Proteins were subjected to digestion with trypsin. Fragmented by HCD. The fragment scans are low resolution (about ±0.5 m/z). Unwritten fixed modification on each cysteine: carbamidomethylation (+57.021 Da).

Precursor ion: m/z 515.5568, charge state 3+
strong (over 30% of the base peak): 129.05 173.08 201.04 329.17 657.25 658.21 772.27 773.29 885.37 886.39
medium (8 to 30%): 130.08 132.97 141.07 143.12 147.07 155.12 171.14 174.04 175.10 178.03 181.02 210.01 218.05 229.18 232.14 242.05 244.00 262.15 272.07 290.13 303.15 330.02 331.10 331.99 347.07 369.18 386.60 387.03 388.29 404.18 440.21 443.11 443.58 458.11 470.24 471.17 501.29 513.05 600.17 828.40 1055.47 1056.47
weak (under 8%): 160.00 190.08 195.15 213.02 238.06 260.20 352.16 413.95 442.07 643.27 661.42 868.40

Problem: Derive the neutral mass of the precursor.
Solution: Subtract 1.00728 from the m/z and multiply the result by 3: 1543.649 Da.

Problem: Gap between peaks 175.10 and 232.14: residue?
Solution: The distance between the peaks is 57.04, which fits the residue mass of glycine (G), 57.02.

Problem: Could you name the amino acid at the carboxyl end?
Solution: Residue: arginine (R).

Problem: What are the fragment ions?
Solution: 175.10 y1+ +R | 232.14 y2+ +G | 369.18 y3+ +H | 440.21 y4+ +A | 600.17 y5+ +C | 657.25 y6+ +G | 329.17 y6++ | 772.27 y7+ +D | 386.60 y7++ | 885.37 y8+ +L | 1055.47 y10+ +GI | 201.04 b2+ +AE | 352.16 y3-NH3+ | 868.40 y8-NH3+ | 173.08 a2+ | 443.11 y8++ or y12-H2O+++ | 658.21 y6+ isotope | 886.39 y8+ isotope | 1056.47 y10+ isotope

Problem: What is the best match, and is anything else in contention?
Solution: AEECGILDGCAHGR
Estimated confidence: 99%
Other candidates: none close

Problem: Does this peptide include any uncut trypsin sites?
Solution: None present.

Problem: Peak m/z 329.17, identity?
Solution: m/z 329.17 represents y6++, namely the last 6 residues (GCAHGR), charge 2+.

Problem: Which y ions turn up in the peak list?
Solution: y1, y2, y3, y4, y5, y6, y7, y8 and y10.